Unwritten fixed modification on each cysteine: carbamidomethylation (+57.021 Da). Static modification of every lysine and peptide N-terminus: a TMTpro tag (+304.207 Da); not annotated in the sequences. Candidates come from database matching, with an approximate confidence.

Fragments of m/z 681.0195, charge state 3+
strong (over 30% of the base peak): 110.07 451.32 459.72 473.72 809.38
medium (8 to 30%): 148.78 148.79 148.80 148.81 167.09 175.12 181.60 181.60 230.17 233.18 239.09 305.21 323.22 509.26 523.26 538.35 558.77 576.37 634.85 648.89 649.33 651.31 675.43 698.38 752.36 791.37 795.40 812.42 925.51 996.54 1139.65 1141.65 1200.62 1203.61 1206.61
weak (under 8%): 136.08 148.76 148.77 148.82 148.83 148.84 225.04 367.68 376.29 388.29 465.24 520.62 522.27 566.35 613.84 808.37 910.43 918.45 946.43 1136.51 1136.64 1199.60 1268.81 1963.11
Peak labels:
451.32,y(1)+ +K
538.35,y(2)+ +S
698.38,y(3)+ +C
812.42,y(4)+ +N
925.51,y(5)+ +I
996.54,y(6)+ +A
465.24,b(1)+ +C
522.27,b(2)+ +G
651.31,b(3)+ +E
752.36,b(4)+ +T
809.38,b(5)+ +G
946.43,b(6)+ +H
473.72,b(6)++
523.26,b(7)++ +V
558.77,b(8)++ +A
795.40,y(4)-NH3+
791.37,b(5)-H2O+
918.45,a(6)+
110.07,imm. H
305.21,tag ion
Top candidate: CGETGHVAINCSK - 0.99
Calculated mass: 2040.0378 Da | Matched intensity: 49% | Cleavages seen: 12 of 12 | From protein: CCHC-type zinc finger nucleic acid binding protein (Cnbp, P53996) | Residues: 141-153 | Taxon: Mus musculus | Measured neutral mass: 2040.037 Da | Order not fixed by the main ion series: none

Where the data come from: Taxon: Mus musculus. Recorded for this sample: material: liver; mixed channels: liver from 8 mouse strains (129S1/SvImJ, A/J, C57BL/6J, CAST/EiJ, NOD/ShiLtJ, NZO/HlLtJ, PWK/PhJ, WSB/EiJ). Proteins were proteolysed with trypsin. Mass spectrometer Orbitrap Eclipse, fragmentation HCD.